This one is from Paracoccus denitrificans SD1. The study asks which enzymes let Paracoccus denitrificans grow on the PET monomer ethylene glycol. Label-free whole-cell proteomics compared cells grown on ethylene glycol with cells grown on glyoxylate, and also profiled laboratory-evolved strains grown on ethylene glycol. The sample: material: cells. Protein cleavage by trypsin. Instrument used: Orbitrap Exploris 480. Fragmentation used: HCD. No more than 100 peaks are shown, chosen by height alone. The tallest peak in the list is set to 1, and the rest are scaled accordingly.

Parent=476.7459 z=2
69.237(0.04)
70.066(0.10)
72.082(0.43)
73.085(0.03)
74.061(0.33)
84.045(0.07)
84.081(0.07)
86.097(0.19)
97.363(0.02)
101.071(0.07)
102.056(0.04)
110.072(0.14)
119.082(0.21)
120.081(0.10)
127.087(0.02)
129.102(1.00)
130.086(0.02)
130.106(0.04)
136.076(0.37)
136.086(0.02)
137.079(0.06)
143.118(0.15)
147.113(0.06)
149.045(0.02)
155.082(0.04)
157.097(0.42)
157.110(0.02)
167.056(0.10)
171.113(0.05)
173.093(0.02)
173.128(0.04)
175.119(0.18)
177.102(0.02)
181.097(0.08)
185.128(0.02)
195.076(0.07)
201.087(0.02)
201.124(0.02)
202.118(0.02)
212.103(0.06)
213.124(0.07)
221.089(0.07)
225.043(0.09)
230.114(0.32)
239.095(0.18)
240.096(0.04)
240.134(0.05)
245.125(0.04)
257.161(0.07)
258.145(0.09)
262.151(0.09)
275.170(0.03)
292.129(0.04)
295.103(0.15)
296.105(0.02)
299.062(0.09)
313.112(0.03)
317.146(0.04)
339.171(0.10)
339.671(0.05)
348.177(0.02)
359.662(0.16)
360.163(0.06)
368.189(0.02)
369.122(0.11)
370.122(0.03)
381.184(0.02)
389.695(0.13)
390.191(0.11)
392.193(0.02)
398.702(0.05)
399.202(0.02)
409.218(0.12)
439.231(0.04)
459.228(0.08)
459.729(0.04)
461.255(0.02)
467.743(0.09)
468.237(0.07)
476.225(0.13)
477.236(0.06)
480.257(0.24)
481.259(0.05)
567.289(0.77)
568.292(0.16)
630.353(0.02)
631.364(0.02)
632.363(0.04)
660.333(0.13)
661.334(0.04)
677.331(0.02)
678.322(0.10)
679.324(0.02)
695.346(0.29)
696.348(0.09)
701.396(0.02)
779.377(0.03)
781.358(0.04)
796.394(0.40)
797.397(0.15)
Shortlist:
1) GVTQSAFSR, 0.99
Elemental formula: C40H65N13O14; Calculated mass: 951.4774 Da; Precursor mass error: -0.2 ppm; Share of listed intensity explained: 63%; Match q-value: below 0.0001; Protein: Transcriptional regulator, LysR family (Pden_0940, A1B0K7); Measured neutral mass: 951.477 Da; Order not shown by the fragments: G1-V2
Assignments:
129.102  a2
567.289  y5
72.082  imm V
157.097  b2
796.394  y7
74.061  imm T
230.114  int(TQ)
695.346  y6
480.257  y4
175.119  y1
568.292  y5 iso1
797.397  y7 iso1
389.695  y7-H2O++
409.218  y3
390.191  y7-NH3++
120.081  imm F
678.322  y6-NH3
339.171  y6-H2O++
258.145  b3
467.743  prec-H2O++
262.151  y2
696.348  y6 iso1
84.045  imm Q-NH3
468.237  prec-NH3++
101.071  imm Q
212.103  int(TQ-H2O)
240.134  b3-H2O
398.702  y7++
481.259  y4 iso1
339.671  y6-H2O++ iso1
130.106  a2 iso1
439.231  y8-H2O++
245.125  y2-NH3
317.146  int(TQS)
173.128  int(VT-CO)
73.085  imm V iso1
157.110  y1-H2O
392.193  y3-NH3
348.177  y6++
399.202  y7++ iso1
201.124  int(VT)
679.324  y6-NH3 iso1
202.118  int(TQ-CO)
677.331  y6-H2O
368.189  b4-H2O